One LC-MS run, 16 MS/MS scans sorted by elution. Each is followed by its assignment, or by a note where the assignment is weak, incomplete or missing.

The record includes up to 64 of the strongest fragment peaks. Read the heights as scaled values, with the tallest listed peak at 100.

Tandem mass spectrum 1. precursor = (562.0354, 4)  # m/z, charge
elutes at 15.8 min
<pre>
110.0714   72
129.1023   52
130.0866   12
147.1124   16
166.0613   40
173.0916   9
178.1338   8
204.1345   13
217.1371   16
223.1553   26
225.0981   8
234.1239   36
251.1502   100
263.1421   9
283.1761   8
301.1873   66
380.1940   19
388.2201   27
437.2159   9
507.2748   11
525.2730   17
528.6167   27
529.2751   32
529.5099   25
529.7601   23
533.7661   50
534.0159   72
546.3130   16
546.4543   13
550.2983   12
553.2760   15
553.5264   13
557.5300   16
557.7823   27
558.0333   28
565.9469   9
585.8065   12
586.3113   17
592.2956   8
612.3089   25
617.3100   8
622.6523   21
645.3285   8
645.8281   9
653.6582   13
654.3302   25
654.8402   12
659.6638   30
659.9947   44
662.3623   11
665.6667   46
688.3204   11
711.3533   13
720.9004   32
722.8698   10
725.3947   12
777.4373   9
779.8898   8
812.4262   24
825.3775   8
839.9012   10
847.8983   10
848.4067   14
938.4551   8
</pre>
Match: unknown

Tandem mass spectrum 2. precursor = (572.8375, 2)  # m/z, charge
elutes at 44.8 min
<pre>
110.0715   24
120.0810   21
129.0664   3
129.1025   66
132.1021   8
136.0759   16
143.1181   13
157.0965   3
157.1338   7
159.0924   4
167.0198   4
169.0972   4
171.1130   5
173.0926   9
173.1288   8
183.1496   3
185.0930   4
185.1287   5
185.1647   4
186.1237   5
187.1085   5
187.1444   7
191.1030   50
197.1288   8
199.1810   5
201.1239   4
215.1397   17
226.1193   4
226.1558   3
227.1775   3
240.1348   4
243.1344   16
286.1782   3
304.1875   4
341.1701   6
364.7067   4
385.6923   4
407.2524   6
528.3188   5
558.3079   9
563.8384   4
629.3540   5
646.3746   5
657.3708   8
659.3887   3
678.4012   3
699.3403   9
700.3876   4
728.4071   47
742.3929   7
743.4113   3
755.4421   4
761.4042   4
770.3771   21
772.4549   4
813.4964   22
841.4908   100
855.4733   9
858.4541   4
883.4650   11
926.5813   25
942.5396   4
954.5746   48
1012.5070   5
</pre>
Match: AGVSRSVAIITA
Match confidence: very strong
Calculated mass: 1143.6612 Da
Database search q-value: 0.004
Annotation: y2 at 191.1030; y3 at 304.1875; b2 at 129.0664; b7 at 657.3708; b8 at 728.4071; b8 2+ at 364.7067; b9 at 841.4908; b10 at 954.5746; b11 2+ at 528.3188; y2-H2O at 173.0926; y3-H2O at 286.1782; a9 at 813.4964; a10 at 926.5813; prec-H2O 2+ at 563.8384; int GV-CO at 129.1025; int VA-CO at 143.1181; int GV at 157.0965; int AI-CO at 157.1338; int VS-H2O at 169.0972; int VA at 171.1130; int AI at 185.1287; int VS at 187.1085; int IT-CO at 187.1444; int IT-H2O at 197.1288; int II-CO at 199.1810; int IT at 215.1397; int II at 227.1775

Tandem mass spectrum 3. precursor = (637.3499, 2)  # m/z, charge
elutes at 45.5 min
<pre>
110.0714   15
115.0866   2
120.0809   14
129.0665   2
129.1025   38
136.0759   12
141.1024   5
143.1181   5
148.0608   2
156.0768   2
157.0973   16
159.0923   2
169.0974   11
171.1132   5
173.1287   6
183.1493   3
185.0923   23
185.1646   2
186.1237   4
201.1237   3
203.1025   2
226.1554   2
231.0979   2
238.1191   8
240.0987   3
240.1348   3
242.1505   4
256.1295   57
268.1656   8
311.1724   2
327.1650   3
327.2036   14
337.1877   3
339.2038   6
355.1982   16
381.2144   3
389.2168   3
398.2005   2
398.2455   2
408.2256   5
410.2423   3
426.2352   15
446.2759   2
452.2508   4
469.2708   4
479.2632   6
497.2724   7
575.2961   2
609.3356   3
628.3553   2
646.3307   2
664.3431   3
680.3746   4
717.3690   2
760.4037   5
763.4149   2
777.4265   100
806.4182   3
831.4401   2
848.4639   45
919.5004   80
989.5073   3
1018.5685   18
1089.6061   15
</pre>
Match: SPAVAAPAYSRAL
Match confidence: very strong
Calculated mass: 1272.6826 Da
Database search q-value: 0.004
Annotation: y4 at 446.2759; y5 at 609.3356; y6 at 680.3746; y7 at 777.4265; y7 2+ at 389.2168; y8 at 848.4639; y9 at 919.5004; y10 at 1018.5685; y11 at 1089.6061; b2 at 185.0923; b3 at 256.1295; b4 at 355.1982; b5 at 426.2352; b6 at 497.2724; y7-NH3 at 760.4037; y8-NH3 at 831.4401; b3-H2O at 238.1191; b4-H2O at 337.1877; b5-H2O at 408.2256; b6-H2O at 479.2632; a2 at 157.0973; a4 at 327.2036; int PA-CO at 141.1024; int AV-CO at 143.1181; int PA at 169.0974; int AV at 171.1132; int AAP at 240.1348; int AVA at 242.1505; int PAV at 268.1656; int AAPA at 311.1724; int PAVA at 339.2038; int PAVAA at 410.2423; int PAYSR at 575.2961; int PAYSRA at 646.3307; imm Y at 136.0759

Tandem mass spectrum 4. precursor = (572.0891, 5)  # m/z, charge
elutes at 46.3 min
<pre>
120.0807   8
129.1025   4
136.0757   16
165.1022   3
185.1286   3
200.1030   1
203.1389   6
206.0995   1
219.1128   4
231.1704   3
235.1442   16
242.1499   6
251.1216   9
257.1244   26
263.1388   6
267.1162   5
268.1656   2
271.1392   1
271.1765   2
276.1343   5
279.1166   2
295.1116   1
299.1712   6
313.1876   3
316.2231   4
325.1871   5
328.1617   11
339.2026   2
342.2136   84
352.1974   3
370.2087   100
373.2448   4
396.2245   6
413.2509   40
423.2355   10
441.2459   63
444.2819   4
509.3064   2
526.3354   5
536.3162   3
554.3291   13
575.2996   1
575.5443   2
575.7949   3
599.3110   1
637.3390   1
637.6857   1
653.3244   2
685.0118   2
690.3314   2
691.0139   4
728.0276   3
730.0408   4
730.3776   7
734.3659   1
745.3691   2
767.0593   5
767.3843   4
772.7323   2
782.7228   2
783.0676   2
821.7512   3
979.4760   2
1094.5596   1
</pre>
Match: not identified

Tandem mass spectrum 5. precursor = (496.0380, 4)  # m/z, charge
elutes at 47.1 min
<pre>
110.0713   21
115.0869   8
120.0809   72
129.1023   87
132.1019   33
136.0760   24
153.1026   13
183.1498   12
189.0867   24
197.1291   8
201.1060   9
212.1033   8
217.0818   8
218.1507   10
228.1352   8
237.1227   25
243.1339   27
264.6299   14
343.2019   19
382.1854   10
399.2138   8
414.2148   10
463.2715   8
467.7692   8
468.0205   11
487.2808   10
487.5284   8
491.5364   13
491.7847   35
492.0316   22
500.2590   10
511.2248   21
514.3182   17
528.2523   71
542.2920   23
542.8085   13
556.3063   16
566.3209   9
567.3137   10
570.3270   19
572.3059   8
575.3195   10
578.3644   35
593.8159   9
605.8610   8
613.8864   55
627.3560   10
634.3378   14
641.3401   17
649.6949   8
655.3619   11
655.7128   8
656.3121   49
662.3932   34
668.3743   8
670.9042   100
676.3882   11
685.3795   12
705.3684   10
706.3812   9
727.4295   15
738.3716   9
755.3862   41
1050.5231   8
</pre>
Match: QRNELNAKVRLLREEL
Match confidence: very strong
Calculated mass: 1980.1229 Da
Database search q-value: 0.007
Annotation: y1 at 132.1019; y8 2+ at 514.3182; y9 2+ at 578.3644; y10 2+ at 613.8864; y11 2+ at 670.9042; y14 3+ at 566.3209; b3 at 399.2138; b4 at 528.2523; b4 2+ at 264.6299; b5 at 641.3401; b6 at 755.3862; y2-H2O at 243.1339; y11-NH3 2+ at 662.3932; b3-NH3 at 382.1854; b4-NH3 at 511.2248; a4 at 500.2590; prec-H2O 4+ at 491.5364; prec-NH3 4+ at 491.7847; int LN at 228.1352; prec-NH3 4+ iso1 at 492.0316

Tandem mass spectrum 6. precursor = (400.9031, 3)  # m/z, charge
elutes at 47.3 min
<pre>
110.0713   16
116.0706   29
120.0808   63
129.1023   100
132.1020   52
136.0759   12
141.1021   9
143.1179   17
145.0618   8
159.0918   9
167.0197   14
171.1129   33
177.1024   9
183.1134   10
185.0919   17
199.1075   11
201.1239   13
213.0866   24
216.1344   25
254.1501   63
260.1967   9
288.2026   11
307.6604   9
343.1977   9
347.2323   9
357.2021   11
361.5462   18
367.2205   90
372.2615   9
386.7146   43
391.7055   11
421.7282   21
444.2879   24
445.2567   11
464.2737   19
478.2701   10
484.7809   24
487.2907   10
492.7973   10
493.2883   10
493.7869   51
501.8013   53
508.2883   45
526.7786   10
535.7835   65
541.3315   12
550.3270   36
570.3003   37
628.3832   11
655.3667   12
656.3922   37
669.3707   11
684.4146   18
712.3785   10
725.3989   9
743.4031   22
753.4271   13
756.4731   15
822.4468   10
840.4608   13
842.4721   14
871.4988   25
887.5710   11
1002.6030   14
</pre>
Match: unidentified

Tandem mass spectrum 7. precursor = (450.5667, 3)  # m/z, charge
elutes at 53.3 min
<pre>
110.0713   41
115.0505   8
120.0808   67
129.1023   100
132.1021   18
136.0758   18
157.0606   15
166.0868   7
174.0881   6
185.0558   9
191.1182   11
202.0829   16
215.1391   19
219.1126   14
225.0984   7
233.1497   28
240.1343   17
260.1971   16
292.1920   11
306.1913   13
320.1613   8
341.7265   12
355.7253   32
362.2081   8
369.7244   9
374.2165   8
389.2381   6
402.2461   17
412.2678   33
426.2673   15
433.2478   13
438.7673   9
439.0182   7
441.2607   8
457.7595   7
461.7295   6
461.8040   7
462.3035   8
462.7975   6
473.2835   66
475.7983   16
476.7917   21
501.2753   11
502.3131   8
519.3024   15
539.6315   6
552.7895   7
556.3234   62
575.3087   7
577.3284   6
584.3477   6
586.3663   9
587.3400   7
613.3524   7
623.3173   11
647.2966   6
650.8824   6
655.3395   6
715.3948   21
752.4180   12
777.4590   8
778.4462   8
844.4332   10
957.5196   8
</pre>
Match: SNFSHFQIEKL
Match confidence: very strong
Calculated mass: 1348.6776 Da
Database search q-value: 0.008
Annotation: y1 at 132.1021; y2 at 260.1971; y3 at 389.2381; y6 at 777.4590; y7 2+ at 457.7595; y8 2+ at 501.2753; b2 at 202.0829; y5-NH3 at 613.3524; y10-NH3 2+ at 623.3173; b2-NH3 at 185.0558; a2 at 174.0881; imm H at 110.0713; imm F at 120.0808

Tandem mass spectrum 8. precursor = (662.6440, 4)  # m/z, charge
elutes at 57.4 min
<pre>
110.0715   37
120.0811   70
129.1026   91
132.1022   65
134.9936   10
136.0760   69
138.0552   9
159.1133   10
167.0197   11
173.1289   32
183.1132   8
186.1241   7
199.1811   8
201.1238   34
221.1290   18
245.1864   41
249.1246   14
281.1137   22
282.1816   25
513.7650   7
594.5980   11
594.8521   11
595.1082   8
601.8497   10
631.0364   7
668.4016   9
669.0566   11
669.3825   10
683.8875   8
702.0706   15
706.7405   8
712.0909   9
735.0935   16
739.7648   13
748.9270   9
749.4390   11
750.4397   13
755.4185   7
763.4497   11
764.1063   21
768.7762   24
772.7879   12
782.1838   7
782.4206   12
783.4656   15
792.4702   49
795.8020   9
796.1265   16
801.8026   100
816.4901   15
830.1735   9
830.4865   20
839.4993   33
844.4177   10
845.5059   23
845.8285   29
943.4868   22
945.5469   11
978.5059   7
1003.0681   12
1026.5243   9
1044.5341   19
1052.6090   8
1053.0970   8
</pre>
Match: LSVVDHFNRIGKVGNQKRVVGVLL
Match confidence: strong
Calculated mass: 2646.5446 Da
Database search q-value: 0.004
Annotation: y1 at 132.1022; y2 at 245.1864; y19 3+ at 712.0909; y20 3+ at 750.4397; y21 3+ at 783.4656; y22 3+ at 816.4901; y23 3+ at 845.5059; b2 at 201.1238; b12 2+ at 683.8875; b21 3+ at 768.7762; b22 3+ at 801.8026; b23 3+ at 839.4993; b2-H2O at 183.1132; b3-H2O at 282.1816; a2 at 173.1289; int GK at 186.1241; imm H at 110.0715; imm F at 120.0811

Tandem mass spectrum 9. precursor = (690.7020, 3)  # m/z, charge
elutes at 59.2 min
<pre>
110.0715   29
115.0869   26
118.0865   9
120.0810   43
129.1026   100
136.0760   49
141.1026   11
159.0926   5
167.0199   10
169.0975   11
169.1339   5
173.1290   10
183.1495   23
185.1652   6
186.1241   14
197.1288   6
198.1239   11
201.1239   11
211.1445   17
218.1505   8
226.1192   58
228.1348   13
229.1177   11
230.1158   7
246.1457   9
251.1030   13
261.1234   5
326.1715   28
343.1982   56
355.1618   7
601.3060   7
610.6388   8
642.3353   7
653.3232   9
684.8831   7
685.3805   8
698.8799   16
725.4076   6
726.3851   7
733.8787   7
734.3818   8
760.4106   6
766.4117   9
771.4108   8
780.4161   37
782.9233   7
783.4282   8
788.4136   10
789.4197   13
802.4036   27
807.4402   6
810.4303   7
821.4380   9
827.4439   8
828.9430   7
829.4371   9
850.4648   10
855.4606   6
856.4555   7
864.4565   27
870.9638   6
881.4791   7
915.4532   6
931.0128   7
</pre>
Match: DYGKKSKLEFSIYPAPQV
Match confidence: strong
Calculated mass: 2069.0833 Da
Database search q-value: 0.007
Annotation: y1 at 118.0865; y2 at 246.1457; y3 at 343.1982; b7 at 807.4402; b11 2+ at 642.3353; b12 2+ at 698.8799; b13 2+ at 780.4161; b14 2+ at 828.9430; b15 2+ at 864.4565; y2-H2O at 228.1348; y2-NH3 at 229.1177; y3-NH3 at 326.1715; y8-H2O at 856.4555; b7-H2O at 789.4197; b13-H2O 2+ at 771.4108; b15-H2O 2+ at 855.4606; a2 at 251.1030; imm F at 120.0810; imm Y at 136.0760; b14 2+ iso1 at 829.4371

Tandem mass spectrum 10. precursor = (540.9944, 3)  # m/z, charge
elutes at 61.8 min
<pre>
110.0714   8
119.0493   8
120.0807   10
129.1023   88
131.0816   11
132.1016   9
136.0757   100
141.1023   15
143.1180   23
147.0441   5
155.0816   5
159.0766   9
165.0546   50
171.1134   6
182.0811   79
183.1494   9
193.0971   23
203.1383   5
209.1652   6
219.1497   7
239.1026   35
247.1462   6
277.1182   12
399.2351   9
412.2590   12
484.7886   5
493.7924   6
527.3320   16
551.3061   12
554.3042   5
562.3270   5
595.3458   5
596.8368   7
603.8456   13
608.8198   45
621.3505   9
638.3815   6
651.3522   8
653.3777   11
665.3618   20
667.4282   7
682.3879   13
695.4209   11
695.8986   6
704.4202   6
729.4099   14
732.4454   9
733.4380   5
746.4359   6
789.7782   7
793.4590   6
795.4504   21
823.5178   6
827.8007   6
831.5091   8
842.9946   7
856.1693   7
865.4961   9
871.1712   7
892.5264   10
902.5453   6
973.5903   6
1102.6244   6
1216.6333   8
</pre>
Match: KKALTGHLEEVVLAL
Match confidence: strong
Calculated mass: 1619.9610 Da
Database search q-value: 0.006
Annotation: y1 at 132.1016; y2 at 203.1383; b2 2+ at 129.1023; b10 2+ at 554.3042; b11 2+ at 603.8456; b12 2+ at 653.3777; b8-H2O at 831.5091; imm H at 110.0714

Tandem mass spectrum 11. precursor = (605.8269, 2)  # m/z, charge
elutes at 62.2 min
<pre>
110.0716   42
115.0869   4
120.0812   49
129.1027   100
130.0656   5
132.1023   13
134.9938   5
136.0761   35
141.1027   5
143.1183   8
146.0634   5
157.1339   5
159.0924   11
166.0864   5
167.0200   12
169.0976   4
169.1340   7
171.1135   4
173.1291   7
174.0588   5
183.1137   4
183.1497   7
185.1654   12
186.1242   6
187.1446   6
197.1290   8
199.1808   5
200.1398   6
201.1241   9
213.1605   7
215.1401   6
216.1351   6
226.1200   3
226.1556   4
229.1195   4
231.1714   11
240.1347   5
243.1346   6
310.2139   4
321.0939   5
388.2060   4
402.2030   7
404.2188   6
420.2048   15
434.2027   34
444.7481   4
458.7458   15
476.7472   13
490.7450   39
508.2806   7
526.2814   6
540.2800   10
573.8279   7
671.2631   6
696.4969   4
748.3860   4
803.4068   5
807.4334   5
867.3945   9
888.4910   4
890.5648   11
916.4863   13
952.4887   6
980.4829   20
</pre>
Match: no reliable match

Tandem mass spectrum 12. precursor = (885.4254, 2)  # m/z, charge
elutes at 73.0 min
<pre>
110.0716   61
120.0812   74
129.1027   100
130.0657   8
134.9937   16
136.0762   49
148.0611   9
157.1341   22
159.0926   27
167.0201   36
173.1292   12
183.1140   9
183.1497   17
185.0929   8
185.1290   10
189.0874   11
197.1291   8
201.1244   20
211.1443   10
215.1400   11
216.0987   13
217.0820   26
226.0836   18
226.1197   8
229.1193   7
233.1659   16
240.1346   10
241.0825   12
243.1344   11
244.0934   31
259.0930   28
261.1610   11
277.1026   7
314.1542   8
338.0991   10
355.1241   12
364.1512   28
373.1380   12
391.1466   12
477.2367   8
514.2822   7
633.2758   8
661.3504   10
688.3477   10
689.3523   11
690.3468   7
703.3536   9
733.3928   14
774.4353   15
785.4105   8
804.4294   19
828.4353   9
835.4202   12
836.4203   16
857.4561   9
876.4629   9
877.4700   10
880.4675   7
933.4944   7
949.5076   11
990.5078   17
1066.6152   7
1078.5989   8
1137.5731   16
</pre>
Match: SEFLKQAWFIENEE
Match confidence: very strong
Calculated mass: 1768.8308 Da
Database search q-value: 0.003
Annotation: y1 at 148.0611; y2 at 277.1026; y3 at 391.1466; y5 at 633.2758; b2 at 217.0820; b3 at 364.1512; b4 at 477.2367; b6 at 733.3928; b7 at 804.4294; b8 at 990.5078; b9 at 1137.5731; b11 2+ at 690.3468; y2-H2O at 259.0930; y3-H2O at 373.1380; a2 at 189.0874; int KQAW at 514.2822; imm F at 120.0812; imm W at 159.0926

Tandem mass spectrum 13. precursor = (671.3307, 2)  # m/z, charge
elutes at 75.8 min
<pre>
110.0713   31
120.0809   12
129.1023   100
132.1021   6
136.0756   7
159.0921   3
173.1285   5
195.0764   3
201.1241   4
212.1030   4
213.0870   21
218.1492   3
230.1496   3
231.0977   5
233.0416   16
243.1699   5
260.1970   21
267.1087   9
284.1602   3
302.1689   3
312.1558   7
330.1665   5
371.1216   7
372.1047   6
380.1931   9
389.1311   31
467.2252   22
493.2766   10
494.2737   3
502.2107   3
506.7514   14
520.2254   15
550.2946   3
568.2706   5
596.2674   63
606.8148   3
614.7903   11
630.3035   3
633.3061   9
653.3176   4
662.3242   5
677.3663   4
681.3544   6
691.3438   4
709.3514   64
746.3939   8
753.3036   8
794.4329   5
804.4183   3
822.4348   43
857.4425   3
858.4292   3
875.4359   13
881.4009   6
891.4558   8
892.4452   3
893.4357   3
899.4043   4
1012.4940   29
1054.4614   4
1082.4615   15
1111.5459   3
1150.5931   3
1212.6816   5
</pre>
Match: HEISEIIDGLSE
Match confidence: strong
Calculated mass: 1340.6460 Da
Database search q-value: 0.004
Annotation: y5 at 520.2254; y6 at 633.3061; y7 at 746.3939; y8 at 875.4359; b2 at 267.1087; b3 at 380.1931; b4 at 467.2252; b5 at 596.2674; b6 at 709.3514; b7 at 822.4348; y3-H2O at 330.1665; y5-H2O at 502.2107; b6-H2O at 691.3438; b7-H2O at 804.4183; a5 at 568.2706; a6 at 681.3544; prec-H2O 2+ at 662.3242; int IS-CO at 173.1285; int IS at 201.1241; imm H at 110.0713

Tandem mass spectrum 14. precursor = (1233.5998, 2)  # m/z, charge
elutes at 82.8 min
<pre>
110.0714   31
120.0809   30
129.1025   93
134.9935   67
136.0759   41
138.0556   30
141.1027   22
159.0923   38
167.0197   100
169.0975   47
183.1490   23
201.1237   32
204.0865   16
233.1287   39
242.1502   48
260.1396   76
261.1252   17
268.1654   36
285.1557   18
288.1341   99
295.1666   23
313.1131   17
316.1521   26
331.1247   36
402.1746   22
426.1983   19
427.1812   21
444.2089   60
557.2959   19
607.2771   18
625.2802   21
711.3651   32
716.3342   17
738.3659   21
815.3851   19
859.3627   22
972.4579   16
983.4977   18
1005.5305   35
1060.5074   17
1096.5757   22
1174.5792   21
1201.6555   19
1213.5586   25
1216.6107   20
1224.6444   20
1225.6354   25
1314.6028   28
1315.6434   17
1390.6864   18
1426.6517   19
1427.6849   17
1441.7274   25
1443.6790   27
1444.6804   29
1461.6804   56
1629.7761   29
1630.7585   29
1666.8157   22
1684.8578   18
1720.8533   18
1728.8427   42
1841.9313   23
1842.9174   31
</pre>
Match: unidentified

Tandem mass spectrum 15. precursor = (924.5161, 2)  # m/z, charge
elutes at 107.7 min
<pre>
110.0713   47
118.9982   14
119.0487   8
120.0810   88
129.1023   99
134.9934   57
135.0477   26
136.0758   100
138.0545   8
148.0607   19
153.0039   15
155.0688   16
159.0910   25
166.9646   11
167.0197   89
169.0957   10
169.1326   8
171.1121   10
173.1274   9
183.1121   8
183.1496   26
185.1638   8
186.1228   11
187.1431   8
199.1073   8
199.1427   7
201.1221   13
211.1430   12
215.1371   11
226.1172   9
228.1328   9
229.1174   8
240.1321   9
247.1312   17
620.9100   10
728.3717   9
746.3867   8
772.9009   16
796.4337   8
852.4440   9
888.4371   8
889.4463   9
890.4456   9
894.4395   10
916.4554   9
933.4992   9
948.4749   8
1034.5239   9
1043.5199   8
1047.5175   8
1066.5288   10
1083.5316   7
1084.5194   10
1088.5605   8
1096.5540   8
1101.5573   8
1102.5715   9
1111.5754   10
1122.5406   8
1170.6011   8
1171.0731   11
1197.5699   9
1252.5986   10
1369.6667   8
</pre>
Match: unknown

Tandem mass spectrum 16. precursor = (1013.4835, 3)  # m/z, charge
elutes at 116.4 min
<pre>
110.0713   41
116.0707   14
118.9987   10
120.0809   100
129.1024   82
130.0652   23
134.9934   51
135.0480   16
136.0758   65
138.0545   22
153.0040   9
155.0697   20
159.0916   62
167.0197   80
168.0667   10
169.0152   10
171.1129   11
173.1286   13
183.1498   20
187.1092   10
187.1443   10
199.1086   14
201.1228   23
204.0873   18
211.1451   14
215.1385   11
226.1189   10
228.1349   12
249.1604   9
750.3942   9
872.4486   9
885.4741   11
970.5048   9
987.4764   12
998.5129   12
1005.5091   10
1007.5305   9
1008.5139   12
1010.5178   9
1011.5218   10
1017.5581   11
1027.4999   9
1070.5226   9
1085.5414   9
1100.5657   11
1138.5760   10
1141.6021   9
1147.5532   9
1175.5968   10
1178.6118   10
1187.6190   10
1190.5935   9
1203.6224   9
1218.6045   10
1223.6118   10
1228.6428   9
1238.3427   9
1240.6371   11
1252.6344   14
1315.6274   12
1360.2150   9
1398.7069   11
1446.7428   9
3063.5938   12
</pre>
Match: unidentified

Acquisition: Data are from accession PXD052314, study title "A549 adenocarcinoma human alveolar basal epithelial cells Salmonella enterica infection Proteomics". Species listed for the study: Escherichia coli and Homo sapiens. The sample: strain: A549; material: cells. No protease step here; the peptides were measured undigested. The fragmentation method was HCD, and the measurements were made on Orbitrap Exploris 480.